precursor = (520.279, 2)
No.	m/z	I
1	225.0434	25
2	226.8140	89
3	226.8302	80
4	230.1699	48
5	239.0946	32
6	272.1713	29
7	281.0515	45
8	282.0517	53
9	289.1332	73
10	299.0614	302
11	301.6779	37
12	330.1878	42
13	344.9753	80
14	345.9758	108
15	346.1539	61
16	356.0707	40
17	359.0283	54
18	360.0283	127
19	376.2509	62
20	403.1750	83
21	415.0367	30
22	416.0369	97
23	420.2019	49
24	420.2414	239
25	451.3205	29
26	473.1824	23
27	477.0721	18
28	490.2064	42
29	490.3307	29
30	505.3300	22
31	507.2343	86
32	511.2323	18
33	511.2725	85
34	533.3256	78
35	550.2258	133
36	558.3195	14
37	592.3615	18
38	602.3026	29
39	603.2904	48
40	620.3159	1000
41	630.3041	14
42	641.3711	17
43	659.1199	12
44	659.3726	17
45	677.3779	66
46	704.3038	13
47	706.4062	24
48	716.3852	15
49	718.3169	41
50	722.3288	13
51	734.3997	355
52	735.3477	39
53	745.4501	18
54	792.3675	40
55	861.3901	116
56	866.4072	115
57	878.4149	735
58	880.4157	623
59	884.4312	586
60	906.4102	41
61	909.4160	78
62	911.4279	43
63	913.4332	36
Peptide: (+304.21)-DLSGGMR (very strong)
Mods: a TMTpro tag on the N-terminus; Molecular formula: C36[13C]7H75N11[15N]2O14S; Share of listed intensity explained: 36%; Bonds covered: 5 of 6; Protein match: ABC transporter ATP-binding protein (ssuB, Q6MJM5); Taxon: Bdellovibrio bacteriovorus; Observed mass: 1038.543 Da; Residues the ladder does not order: M6-R7
Interpreted peaks: y6+ = 620.3159, b5+ = 734.3997, b1+ = 420.2414, y5+ = 507.2343, precursor-H2O++ = 511.2725, y4-NH3+ = 403.1750, b2+ = 533.3256, y2-NH3+ = 289.1332, b4+ = 677.3779, y3-NH3+ = 346.1539, y4+ = 420.2019, y6-NH3+ = 603.2904, y5-NH3+ = 490.2064, y6-H2O+ = 602.3026, a5+ = 706.4062, a2+ = 505.3300, a3+ = 592.3615, b4-H2O+ = 659.3726, b5-H2O+ = 716.3852

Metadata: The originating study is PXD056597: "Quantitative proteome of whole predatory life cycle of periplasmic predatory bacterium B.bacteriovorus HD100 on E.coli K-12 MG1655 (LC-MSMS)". Species: Bdellovibrio bacteriovorus HD100. The sample: strain: HD100 and K-12 MG1655; material: cell pellet; genotype: wild type; medium: Ca/HEPES buffer. Digestion of the proteins employed trypsin. Analysis was carried out on Orbitrap Fusion Lumos.